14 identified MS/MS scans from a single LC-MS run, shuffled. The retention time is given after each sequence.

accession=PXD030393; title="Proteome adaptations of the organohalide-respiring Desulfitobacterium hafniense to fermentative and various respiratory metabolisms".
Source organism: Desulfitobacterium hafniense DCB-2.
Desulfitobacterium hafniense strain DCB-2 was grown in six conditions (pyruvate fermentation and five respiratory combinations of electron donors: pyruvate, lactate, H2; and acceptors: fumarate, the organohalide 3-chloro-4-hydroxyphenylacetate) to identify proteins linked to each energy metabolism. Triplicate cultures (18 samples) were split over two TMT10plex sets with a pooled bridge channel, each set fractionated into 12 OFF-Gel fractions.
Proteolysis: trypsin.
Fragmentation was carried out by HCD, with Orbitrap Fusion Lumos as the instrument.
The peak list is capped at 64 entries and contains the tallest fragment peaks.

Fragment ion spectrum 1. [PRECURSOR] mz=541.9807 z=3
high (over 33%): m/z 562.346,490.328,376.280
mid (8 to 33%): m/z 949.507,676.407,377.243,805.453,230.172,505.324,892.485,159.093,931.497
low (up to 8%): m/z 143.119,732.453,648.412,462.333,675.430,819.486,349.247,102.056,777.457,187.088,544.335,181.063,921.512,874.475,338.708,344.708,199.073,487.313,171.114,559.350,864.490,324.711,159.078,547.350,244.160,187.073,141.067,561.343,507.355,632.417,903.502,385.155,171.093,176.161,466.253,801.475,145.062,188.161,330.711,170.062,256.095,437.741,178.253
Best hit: (tmt)-FLWESGLGEK(tmt) [99%]
Peak identities: immonium E 102.06, GL-CO internal 143.12, SG internal 145.06, GE-CO internal 159.08, immonium W 159.09, GL internal 171.11, GE internal 187.07, intact tag 230.17, y2-H2O^2 244.16, a1 349.25, y1 376.28, b1 377.24, a2 462.33, y7-NH3^2 466.25, y2-H2O 487.31, b2 490.33, y2 505.32, y3-H2O 544.34, y3 562.35, a3 648.41, y4 675.43, b3 676.41, y5 732.45, a4 777.46, y6-H2O 801.48, b4 805.45, y6 819.49, a5 864.49, b5-H2O 874.48, b5 892.49, a6 921.51, b6-H2O 931.50, b6 949.51
tR = 105.9 min

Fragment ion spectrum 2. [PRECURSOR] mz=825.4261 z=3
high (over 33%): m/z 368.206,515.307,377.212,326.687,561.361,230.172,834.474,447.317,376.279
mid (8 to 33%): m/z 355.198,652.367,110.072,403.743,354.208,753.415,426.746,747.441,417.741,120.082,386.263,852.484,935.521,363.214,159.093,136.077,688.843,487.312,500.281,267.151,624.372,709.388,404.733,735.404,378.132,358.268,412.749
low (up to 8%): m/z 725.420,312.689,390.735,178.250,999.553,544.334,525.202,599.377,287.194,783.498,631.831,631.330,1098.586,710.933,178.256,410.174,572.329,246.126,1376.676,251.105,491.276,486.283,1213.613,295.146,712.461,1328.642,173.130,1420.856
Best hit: (tmt)-GVEHTVFFDDYTSWNAK(tmt) [99%]
Peak identities: immonium H 110.07, immonium F 120.08, immonium Y 136.08, immonium W 159.09, intact tag 230.17, FF-CO internal 267.15, b1 287.19, FF internal 295.15, b4^2 326.69, a2 358.27, b5-H2O^2 368.21, y1 376.28, b5^2 377.21, FDD internal 378.13, b2 386.26, FFD internal 410.17, y5^2 417.74, b6^2 426.75, y2 447.32, a3 487.31, b7-H2O^2 491.28, b7^2 500.28, b3 515.31, FFDD internal 525.20, y3-NH3 544.33, y3 561.36, a4 624.37, b9^2 631.33, b9^2+i 631.83, b4 652.37, b10^2 688.84, a5 725.42, b5-H2O 735.40, y4 747.44, b5 753.42, y5 834.47, b6 852.48, y6 935.52, b7 999.55, y7 1098.59, y8 1213.61, y9 1328.64, b10 1376.68
tR = 96.8 min

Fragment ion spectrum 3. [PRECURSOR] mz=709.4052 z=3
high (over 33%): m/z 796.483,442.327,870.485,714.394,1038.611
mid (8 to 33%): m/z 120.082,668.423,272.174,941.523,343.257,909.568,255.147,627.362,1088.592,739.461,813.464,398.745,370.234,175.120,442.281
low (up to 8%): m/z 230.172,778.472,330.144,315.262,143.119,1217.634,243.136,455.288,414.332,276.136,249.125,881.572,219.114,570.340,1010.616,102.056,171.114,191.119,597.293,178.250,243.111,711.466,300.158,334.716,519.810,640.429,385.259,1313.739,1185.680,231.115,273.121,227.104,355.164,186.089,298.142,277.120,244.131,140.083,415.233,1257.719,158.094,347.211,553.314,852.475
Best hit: (tmt)-LVPEAGLEFAGVSGQGLPR [99%]
Peak identities: immonium E 102.06, immonium F 120.08, GL-CO internal 143.12, y1-NH3 158.09, GL internal 171.11, y1 175.12, GQ internal 186.09, FA-CO internal 191.12, FA internal 219.11, PE internal 227.10, intact tag 230.17, GQG internal 243.11, LE internal 243.14, GVS internal 244.13, EF-CO internal 249.13, y2-NH3 255.15, y2 272.17, SGQ internal 273.12, FAG internal 276.14, EF internal 277.12, PEA internal 298.14, GLE internal 300.16, a1 315.26, SGQG internal 330.14, b1 343.26, PEAG internal 355.16, y3 385.26, a2 414.33, y4 442.28, b2 442.33, y5-NH3 553.31, y5 570.34, PEAGLE internal 597.29, y6 627.36, a4 640.43, b4 668.42, a5 711.47, y7 714.39, b5 739.46, b6-H2O 778.47, b6 796.48, y8 813.46, y9-H2O 852.48, y9 870.49, a7 881.57, b7 909.57, y10 941.52, a8 1010.62, b8 1038.61, y11 1088.59, b9 1185.68, y12 1217.63, b11 1313.74
tR = 108.8 min

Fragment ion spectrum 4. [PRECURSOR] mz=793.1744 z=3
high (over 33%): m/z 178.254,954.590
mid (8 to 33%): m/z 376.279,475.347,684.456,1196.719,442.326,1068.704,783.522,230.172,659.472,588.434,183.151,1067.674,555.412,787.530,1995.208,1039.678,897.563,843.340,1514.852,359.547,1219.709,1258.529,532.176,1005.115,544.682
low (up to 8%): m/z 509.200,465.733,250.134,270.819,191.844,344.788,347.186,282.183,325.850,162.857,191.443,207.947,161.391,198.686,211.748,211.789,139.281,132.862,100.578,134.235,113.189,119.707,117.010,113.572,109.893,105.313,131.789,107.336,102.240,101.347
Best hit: (tmt)-VLIEVNGLEIPLAQALVK(tmt) [99%]
Peak identities: intact tag 230.17, PLA internal 282.18, y1 376.28, b2 442.33, y2 475.35, b3 555.41, y3 588.43, y4 659.47, b4 684.46, b5 783.52, y5 787.53, b6 897.56, b7 954.59, a8 1039.68, b8 1067.67, y8 1068.70, b9 1196.72
tR = 127.0 min

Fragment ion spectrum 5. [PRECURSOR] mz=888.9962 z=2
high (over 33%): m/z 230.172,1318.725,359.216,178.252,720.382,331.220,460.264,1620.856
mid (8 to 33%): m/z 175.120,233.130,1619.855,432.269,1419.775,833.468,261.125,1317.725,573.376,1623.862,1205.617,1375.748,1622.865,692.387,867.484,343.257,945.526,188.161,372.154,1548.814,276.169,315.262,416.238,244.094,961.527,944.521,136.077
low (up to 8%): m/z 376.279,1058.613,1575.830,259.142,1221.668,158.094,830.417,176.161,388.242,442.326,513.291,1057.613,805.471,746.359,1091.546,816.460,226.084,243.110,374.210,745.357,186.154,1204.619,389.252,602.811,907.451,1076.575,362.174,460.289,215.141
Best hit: (tmt)-ETPYIQNEIALTR [99%]
Peak identities: immonium Y 136.08, y1-NH3 158.09, y1 175.12, intact tag 230.17, y2-NH3 259.14, y2 276.17, a1 331.22, b1 359.22, TPY internal 362.17, QNE internal 372.15, PYI internal 374.21, y3 389.25, a2 432.27, b2 460.26, y4 460.29, y5 573.38, a4 692.39, b4 720.38, PYIQNE internal 745.36, a5 805.47, y7 816.46, b5 833.47, y8 944.52, b6 961.53, y9 1057.61, y9+i 1058.61, b8 1204.62, y11 1317.73
tR = 87.0 min

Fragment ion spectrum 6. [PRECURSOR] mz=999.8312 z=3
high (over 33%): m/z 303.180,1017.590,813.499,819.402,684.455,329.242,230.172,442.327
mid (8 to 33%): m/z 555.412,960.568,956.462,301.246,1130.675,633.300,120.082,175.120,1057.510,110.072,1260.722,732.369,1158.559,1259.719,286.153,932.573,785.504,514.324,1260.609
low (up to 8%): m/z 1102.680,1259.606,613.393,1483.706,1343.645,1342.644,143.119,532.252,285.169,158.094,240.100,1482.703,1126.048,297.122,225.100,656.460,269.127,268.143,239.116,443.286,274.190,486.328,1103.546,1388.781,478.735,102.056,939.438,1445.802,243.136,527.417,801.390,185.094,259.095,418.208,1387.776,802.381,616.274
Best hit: (tmt)-VLLEEFGIEQGM(ox)M(ox)TTTHSVTNDQR [99%]
Peak identities: immonium E 102.06, immonium H 110.07, immonium F 120.08, y1-NH3 158.09, y1 175.12, HS internal 225.10, intact tag 230.17, TH internal 239.12, LE internal 243.14, EE internal 259.10, y2-H2O 285.17, y2-NH3 286.15, a1 301.25, y2 303.18, b1 329.24, y3 418.21, b2 442.33, y8^2 478.74, a3 527.42, y4 532.25, b3 555.41, y5-NH3 616.27, y5 633.30, a4 656.46, b4 684.46, y6 732.37, a5 785.50, y7-H2O 801.39, y7-NH3 802.38, b5 813.50, y7 819.40, a6 932.57, y8-NH3 939.44, y8 956.46, b6 960.57, b7 1017.59, y9 1057.51, a8 1102.68, b8 1130.68, y10 1158.56, y11 1259.61, b9 1259.72, y11+i 1260.61, b9+i 1260.72, y12-CH4SO 1342.64, y12-CH4SO+i 1343.65, b10 1387.78, b10+i 1388.78
tR = 97.1 min

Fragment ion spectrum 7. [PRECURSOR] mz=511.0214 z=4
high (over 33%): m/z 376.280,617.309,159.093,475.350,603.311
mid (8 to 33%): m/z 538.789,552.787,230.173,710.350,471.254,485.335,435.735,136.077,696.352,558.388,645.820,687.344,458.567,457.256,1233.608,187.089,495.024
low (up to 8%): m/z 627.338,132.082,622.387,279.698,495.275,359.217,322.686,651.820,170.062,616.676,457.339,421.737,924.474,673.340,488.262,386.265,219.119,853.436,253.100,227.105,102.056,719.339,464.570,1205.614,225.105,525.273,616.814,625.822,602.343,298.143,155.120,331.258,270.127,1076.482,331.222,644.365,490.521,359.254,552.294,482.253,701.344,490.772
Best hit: (tmt)-EERPEAYEWM(ox)VK(tmt) [99%]
Peak identities: immonium E 102.06, immonium Y 136.08, immonium W 159.09, PE internal 227.11, intact tag 230.17, PEA internal 298.14, b3^2 322.69, a1 331.22, b1 359.22, y1-NH3 359.25, y1 376.28, b5^2 435.74, y2-H2O 457.34, b6^2 471.25, y2 475.35, b2 488.26, precursor-CH4SO^4 495.02, precursor-CH4SO^4+i 495.28, b7^2 552.79, y3-CH4SO 558.39, b8^2 617.31, y3 622.39, b3-NH3 627.34, b3 644.37, b9-H2O^2 701.34, b9^2 710.35, b5-NH3 853.44, b6-NH3 924.47, a8 1205.61, b8 1233.61
tR = 75.7 min

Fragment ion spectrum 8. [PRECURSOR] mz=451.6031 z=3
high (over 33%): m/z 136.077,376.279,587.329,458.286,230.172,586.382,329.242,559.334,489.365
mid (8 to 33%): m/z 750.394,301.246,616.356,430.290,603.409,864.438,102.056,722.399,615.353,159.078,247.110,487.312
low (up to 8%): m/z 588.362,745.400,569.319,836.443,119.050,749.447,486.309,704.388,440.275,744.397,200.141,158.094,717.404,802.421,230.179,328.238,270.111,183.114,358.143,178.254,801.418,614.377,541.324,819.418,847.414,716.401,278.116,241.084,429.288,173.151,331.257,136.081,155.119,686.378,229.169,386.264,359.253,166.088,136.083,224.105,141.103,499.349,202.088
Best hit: (tmt)-VEEYNLK(tmt) [98%]
Peak identities: immonium E 102.06, immonium Y 136.08, intact tag 230.17, YN internal 278.12, a1 301.25, b1 329.24, y1-NH3 359.25, y1 376.28, a2 430.29, b2-H2O 440.28, b2 458.29, y2 489.37, a3 559.33, b3-H2O 569.32, y3-NH3 586.38, b3 587.33, y3 603.41, a4 722.40, y4-NH3 749.45, b4 750.39, a5 836.44, b5-NH3 847.41, b5 864.44
tR = 75.4 min

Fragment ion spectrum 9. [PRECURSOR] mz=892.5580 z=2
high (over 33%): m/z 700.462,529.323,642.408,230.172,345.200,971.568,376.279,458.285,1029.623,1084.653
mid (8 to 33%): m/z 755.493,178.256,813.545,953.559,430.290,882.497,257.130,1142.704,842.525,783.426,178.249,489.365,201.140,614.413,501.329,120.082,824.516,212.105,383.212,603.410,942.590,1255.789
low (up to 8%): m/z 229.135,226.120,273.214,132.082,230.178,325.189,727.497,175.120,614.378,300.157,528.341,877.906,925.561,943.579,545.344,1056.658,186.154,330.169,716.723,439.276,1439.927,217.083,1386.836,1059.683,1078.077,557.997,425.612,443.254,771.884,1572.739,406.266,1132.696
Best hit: (tmt)-DLALISELPNIK(tmt) [99%]
Peak identities: PN internal 212.11, SE internal 217.08, intact tag 230.17, LPN internal 325.19, ISE internal 330.17, b1 345.20, y1 376.28, a2 430.29, LISE internal 443.25, b2 458.29, y2 489.37, a3 501.33, b3 529.32, y3 603.41, a4 614.41, b4 642.41, y4 700.46, a5 727.50, b5 755.49, y5 813.55, b6-H2O 824.52, b6 842.53, y6-NH3 925.56, y6 942.59, a7 943.58, b7-H2O 953.56, b7 971.57, y7 1029.62, a8 1056.66, b8 1084.65, y8 1142.70, y9 1255.79, y11 1439.93
tR = 116.0 min

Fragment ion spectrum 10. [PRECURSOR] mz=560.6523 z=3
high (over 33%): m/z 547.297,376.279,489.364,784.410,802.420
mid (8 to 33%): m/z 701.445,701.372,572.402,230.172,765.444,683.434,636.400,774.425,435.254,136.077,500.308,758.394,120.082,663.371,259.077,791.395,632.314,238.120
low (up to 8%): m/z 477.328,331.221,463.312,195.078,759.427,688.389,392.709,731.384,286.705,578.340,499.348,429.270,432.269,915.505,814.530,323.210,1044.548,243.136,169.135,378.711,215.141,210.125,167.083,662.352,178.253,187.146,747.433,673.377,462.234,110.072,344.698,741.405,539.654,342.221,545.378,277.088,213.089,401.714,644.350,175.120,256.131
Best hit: (tmt)-TTDPGTIEM(ox)LK(tmt) [99%]
Peak identities: TI-CO internal 187.15, DP internal 213.09, TI internal 215.14, intact tag 230.17, PGT-H2O internal 238.12, IE internal 243.14, PGT internal 256.13, EM(ox)-H2O internal 259.08, EM(ox) internal 277.09, b1 331.22, y1 376.28, b2 432.27, y2 489.36, b3 547.30, y3-CH4SO 572.40, y3 636.40, b4 644.35, a5 673.38, b5 701.37, y4-CH4SO 701.45, y4-H2O 747.43, y4 765.44, a6 774.43, b6-H2O 784.41, b6 802.42, y5-CH4SO 814.53, b7 915.51, b8 1044.55
tR = 79.6 min

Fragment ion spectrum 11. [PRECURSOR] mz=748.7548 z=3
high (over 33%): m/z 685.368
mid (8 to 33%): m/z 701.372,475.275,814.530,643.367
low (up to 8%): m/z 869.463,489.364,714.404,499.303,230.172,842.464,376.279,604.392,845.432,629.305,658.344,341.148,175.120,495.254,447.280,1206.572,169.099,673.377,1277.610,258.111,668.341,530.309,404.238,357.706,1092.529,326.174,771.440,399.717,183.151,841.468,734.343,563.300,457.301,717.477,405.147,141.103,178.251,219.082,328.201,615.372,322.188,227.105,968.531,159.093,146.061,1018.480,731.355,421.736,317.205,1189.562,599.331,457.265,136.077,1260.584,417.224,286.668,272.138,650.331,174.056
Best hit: (tmt)-SGTPAAQM(ox)AEQIPLDIK(tmt) [99%]
Peak identities: intact tag 230.17, b1 317.21, PLD internal 326.17, y1 376.28, a3 447.28, b3-H2O 457.27, b3 475.28, y2 489.36, y3 604.39, a5 615.37, b5 643.37, b6 714.40, y4 717.48, y5 814.53, b7 842.46
tR = 91.5 min

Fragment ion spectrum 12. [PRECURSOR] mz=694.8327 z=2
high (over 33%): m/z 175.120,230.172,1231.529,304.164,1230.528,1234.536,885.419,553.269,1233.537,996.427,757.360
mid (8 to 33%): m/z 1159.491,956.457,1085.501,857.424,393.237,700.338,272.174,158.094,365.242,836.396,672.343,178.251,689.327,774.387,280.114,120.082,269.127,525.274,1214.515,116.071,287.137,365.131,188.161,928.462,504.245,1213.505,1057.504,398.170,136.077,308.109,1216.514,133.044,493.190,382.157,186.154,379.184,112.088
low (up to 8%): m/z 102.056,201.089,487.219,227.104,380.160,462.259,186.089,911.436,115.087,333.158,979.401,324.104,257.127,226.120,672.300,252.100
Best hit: (tmt)-YC(cam)FGQAEER [99%]
Peak identities: immonium E 102.06, immonium R-NH3 112.09, immonium F 120.08, immonium C(cam) 133.04, immonium Y 136.08, y1-NH3 158.09, y1 175.12, GQ internal 186.09, AE internal 201.09, intact tag 230.17, GQA internal 257.13, C(cam)F-CO internal 280.11, y2-NH3 287.14, y2 304.16, C(cam)F internal 308.11, FGQ internal 333.16, C(cam)FG internal 365.13, a1 365.24, b1 393.24, y4-NH3 487.22, C(cam)FGQ internal 493.19, y4 504.25, a2 525.27, b2 553.27, y6-NH3 672.30, a3 672.34, y6 689.33, b3 700.34, b4 757.36, y7 836.40, a5 857.42, b5 885.42, a6 928.46, b6 956.46, y8-NH3 979.40, y8 996.43, a7 1057.50, b7 1085.50
tR = 66.6 min

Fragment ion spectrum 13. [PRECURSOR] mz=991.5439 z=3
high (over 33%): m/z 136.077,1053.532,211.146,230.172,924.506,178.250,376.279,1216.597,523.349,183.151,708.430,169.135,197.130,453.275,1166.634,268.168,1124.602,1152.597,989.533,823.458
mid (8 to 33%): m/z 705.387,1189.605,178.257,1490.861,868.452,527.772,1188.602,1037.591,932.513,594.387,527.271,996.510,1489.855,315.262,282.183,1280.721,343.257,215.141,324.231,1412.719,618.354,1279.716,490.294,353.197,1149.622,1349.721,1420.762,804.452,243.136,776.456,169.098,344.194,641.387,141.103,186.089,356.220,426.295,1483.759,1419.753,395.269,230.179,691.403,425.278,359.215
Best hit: (tmt)-IM(ox)QSYQGYPVAPLIEITDNAFK(tmt) [99%]
Peak identities: immonium Y 136.08, AP-CO internal 141.10, AP internal 169.10, PV-CO internal 169.14, PL-CO internal 183.15, QG internal 186.09, PV internal 197.13, PL internal 211.15, IT internal 215.14, intact tag 230.17, IE internal 243.14, PVA internal 268.17, APL internal 282.18, a1 315.26, PLI internal 324.23, b1 343.26, LIE internal 356.22, y1 376.28, APLI internal 395.27, b2-CH4SO 426.30, PLIE internal 453.28, b2 490.29, y2 523.35, y3 594.39, b3 618.35, b4-CH4SO 641.39, y4-NH3 691.40, b4 705.39, y4 708.43, b5-CH4SO 804.45, y5 823.46, b5 868.45, y6 924.51, b6-CH4SO 932.51, b7-CH4SO 989.53, b6 996.51, y7 1037.59, b7 1053.53, b8-CH4SO 1152.60, y8 1166.63, a8 1188.60, a8+i 1189.61, b8 1216.60, y9 1279.72, y9+i 1280.72, b10 1412.72, b11-CH4SO 1419.75, b11-CH4SO+i 1420.76, b11 1483.76, y11 1489.86, y11+i 1490.86
tR = 123.4 min

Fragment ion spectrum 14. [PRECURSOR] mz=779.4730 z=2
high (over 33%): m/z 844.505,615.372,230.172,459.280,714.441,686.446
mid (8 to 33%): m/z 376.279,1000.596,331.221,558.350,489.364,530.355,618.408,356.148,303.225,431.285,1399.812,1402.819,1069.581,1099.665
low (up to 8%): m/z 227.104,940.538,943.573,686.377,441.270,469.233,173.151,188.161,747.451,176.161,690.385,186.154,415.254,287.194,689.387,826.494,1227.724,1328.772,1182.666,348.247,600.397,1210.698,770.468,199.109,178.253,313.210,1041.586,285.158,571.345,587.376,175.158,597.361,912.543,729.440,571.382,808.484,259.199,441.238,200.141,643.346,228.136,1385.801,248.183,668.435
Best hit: (tmt)-TQVGVPEELK(tmt) [99%]
Peak identities: PE-CO internal 199.11, QV-CO internal 200.14, PE internal 227.10, QV internal 228.14, intact tag 230.17, QVG internal 285.16, a1 303.23, b1 331.22, PEE internal 356.15, y1 376.28, a2 431.29, b2-H2O 441.27, b2 459.28, PEEL internal 469.23, y2 489.36, a3 530.36, b3 558.35, a4 587.38, b4-H2O 597.36, y3-H2O 600.40, b4 615.37, y3 618.41, a5 686.45, b5 714.44, y4-H2O 729.44, y4 747.45, precursor-H2O^2 770.47, y5-H2O 826.49, y5 844.51, a7 912.54, b7 940.54, y6 943.57, y7 1000.60, a8 1041.59, b8 1069.58, y8 1099.67, b9 1182.67, y9-NH3 1210.70, y9 1227.72
tR = 80.1 min